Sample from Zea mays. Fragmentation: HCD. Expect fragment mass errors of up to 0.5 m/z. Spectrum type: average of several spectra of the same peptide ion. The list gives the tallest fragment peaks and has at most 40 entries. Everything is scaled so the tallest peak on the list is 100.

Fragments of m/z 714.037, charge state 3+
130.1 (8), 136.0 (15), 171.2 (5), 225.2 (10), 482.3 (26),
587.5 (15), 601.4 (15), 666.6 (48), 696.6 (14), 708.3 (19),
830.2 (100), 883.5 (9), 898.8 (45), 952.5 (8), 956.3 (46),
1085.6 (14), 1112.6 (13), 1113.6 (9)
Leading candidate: TQDHIFASRPPSMAAEIIR, toss-up, 60%
Peaks accounted for:
830.2,y15^2+
956.3,y17^2+
898.8,y16^2+
482.3,b4
708.3,parent-18^3+
601.4,y5
883.5,b8-17